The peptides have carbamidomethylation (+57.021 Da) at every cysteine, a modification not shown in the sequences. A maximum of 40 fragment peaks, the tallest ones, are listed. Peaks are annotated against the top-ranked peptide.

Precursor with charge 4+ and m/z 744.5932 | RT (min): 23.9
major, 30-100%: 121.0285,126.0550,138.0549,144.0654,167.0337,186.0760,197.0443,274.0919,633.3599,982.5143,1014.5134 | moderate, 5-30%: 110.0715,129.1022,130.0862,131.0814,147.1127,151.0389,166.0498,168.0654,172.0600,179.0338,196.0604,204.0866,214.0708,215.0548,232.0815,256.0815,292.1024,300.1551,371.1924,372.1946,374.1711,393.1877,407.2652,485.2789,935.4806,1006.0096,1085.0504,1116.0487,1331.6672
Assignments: none
Possible identities: no peptide assigned

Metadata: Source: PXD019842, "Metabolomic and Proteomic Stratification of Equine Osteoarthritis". Species of origin: Equus caballus. Conditions of this sample: material: synovial fluid; extract: ProteoMiner depleted. The enzyme used for digestion was trypsin. Data acquired on Q Exactive.